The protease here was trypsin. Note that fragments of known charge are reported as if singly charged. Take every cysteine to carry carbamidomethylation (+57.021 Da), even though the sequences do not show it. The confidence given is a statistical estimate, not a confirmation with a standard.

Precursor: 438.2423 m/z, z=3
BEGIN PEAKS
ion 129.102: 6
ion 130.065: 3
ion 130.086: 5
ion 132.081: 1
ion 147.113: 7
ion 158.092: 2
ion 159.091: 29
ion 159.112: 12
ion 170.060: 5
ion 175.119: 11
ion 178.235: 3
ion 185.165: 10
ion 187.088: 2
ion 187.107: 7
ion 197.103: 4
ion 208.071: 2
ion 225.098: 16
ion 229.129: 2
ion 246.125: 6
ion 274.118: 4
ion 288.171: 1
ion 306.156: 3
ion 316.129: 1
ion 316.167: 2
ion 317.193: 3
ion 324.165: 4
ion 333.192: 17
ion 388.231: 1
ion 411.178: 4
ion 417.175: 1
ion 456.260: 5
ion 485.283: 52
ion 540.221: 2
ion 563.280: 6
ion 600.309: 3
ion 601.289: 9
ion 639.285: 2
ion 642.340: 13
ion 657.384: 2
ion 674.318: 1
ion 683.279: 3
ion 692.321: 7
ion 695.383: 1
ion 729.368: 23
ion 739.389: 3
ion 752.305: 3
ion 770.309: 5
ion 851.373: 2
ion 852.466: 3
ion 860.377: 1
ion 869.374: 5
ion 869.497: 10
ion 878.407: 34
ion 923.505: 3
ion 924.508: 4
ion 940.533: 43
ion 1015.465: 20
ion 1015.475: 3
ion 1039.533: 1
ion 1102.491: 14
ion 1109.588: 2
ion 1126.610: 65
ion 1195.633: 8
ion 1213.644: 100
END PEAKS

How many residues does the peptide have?
It contains 12 residues.

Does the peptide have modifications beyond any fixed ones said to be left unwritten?
No reportable modification.

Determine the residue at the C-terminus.
Arginine (R).

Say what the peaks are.
175.119: y1+ +R; 317.193: y3+ +AA; 388.231: y4+ +A; 485.283: y5+ +P; 600.309: y6+ +D; 869.497: y8+ +LR; 940.533: y9+ +A; 1126.610: y10+ +W; 1213.644: y11+ +S; 187.107: b2+ +VS; 158.092: y1-NH3+; 229.129: y2-NH3+; 739.389: y7-NH3+; 852.466: y8-NH3+; 923.505: y9-NH3+; 1109.588: y10-NH3+; 1195.633: y11-H2O+; 159.112: a2+; 246.125: internal SW-CO; 274.118: internal SW; 456.260: internal ALRD; 159.091: imm. W

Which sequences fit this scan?
VSWALRDPAAAR, probability 99%

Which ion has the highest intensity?
The peak at m/z 1213.644 is the ion y11+, which here means the last 11 residues (SWALRDPAAAR), charge 1+.

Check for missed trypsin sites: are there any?
Count: 1. Location: after R6.

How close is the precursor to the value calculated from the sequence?
The theoretical m/z is 438.2422, which gives an error of +0.2 ppm.